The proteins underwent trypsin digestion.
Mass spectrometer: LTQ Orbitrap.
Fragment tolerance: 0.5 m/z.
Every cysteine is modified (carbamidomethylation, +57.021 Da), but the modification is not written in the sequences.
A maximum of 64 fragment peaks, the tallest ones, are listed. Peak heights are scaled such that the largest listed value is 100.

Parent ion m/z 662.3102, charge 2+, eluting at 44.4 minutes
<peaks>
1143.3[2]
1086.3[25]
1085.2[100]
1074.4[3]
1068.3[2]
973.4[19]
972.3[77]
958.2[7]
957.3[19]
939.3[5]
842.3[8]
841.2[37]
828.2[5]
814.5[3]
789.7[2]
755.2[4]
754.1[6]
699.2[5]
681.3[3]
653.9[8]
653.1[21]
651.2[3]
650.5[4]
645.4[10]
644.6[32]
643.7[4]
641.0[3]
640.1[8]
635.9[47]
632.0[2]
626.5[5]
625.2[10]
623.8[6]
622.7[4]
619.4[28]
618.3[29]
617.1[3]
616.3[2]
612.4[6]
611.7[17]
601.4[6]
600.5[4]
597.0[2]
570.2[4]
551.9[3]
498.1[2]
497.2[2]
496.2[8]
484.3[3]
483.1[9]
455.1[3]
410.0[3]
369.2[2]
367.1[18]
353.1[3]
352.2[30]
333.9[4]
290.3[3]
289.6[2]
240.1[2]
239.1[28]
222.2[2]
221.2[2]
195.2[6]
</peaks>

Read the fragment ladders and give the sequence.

For the precursor at m/z 662.3102 in charge state 2+, the neutral mass is 1322.606 Da.

Start at 19.018 (water plus a proton) and follow the y series from the C-terminus:
y 367.1: +348.1 = a gap, left open
y 496.2: +129.1 = E
y 625.2: +129.0 = E
y 754.1: +128.9 = E
y 841.2: +87.1 = S
y 972.3: +131.1 = M
y 1085.2: +112.9 = L/I
Remaining mass between the last y ion and MH+: 238.4 = a gap that could be H + T

b series | from N-terminus | start H+ (1.007):
b2 239.1: +238.1 = a gap that could be H + T
b3 352.2: +113.1 = L/I
b4 483.1: +130.9 = M
b5 570.2: +87.1 = S
b6 699.2: +129.0 = E
b7 828.2: +129.0 = E
b8 957.3: +129.1 = E
b9 1143.3: +186.0 = W
From the end of the b ladder to the whole peptide (MH+, less water): 162.3 = a gap, left open

From these steps alone: {238.1}LMSEEEW{162.3}. Leu and Ile weigh the same, so both are written L.

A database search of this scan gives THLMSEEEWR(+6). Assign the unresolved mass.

Gap 238.1 -> TH (238.107)
Gap 162.3 -> R(+6) (162.121)
Peptide mass: 1322.602 Da (calculated).

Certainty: 0.99
Assigned peaks: 239.1 (b2), 352.2 (b3), 353.1 (b3 13C), 367.1 (y2), 455.1 (a4), 483.1 (b4), 484.3 (b4 13C), 496.2 (y3), 497.2 (y3 13C), 570.2 (b5), 611.7 (y9^2), 625.2 (y4), 653.1 (precursor-H2O^2), 681.3 (b6-H2O), 699.2 (b6), 754.1 (y5), 755.2 (y5 13C), 828.2 (b7), 841.2 (y6), 842.3 (y6 13C), 939.3 (b8-H2O), 957.3 (b8), 958.2 (b8 13C), 972.3 (y7), 973.4 (y7 13C), 1068.3 (y8-NH3), 1085.2 (y8), 1086.3 (y8 13C), 1143.3 (b9)